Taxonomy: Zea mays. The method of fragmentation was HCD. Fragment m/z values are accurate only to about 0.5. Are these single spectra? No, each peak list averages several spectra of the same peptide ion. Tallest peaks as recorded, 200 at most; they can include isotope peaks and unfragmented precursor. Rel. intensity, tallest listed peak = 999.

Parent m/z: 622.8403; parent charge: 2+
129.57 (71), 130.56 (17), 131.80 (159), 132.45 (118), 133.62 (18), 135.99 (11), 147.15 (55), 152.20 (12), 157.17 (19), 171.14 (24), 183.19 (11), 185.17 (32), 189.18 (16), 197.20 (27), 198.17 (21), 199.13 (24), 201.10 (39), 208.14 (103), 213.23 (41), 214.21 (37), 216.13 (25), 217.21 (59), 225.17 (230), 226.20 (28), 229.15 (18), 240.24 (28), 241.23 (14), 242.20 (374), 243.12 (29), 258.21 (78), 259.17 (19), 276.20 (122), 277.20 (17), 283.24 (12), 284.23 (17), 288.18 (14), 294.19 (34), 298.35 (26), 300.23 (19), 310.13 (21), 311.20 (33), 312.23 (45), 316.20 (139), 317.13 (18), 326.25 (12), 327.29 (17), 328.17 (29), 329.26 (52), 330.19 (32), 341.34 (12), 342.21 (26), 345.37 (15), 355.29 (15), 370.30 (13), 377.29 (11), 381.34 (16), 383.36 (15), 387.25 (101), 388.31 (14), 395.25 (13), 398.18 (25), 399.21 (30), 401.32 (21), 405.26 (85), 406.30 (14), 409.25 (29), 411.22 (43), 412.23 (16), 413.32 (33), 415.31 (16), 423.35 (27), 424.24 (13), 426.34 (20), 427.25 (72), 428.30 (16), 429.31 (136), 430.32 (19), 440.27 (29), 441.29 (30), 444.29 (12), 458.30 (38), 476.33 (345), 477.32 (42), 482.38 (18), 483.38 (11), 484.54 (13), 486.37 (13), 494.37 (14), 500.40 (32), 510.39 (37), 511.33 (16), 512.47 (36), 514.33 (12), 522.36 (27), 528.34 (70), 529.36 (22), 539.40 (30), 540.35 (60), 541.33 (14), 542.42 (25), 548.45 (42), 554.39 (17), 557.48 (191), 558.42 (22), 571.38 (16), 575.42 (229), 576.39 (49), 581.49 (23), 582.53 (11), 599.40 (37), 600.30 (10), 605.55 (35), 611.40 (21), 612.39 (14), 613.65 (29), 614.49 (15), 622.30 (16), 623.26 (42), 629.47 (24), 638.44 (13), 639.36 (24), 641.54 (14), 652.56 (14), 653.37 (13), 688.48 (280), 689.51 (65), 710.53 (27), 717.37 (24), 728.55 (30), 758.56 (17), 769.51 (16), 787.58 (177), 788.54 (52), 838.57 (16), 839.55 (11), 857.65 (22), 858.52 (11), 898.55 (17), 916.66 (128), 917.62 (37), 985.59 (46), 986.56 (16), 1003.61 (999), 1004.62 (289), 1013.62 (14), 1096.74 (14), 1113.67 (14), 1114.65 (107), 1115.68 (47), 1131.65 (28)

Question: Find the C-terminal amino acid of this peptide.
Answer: K, lysine.

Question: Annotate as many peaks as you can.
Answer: 147.15 (y1); 225.17 (b2-NH3); 242.20 (b2); 258.21 (y2-H2O); 276.20 (y2); 311.20 (b3-H2O); 312.23 (b3-NH3); 329.26 (b3); 387.25 (y3-H2O); 388.31 (y3-H2O M+1); 405.26 (y3); 406.30 (y3 M+1); 440.27 (b4-H2O); 441.29 (b4-NH3); 476.33 (y4); 477.32 (y4 M+1); 539.40 (b5-H2O); 540.35 (b5-NH3); 541.33 (b5-NH3 M+1); 557.48 (b5 or y10-H2O++); 575.42 (y5); 576.39 (y5 M+1); 688.48 (y6); 689.51 (y6 M+1); 787.58 (y7); 788.54 (y7 M+1); 916.66 (y8); 917.62 (y8 M+1); 985.59 (y9-H2O); 1003.61 (y9); 1004.62 (y9 M+1); 1114.65 (y10-NH3); 1115.68 (y10-NH3 M+1); 1131.65 (y10)

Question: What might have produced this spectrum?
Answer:
1) LQSEVLVAEEK	confident, 99%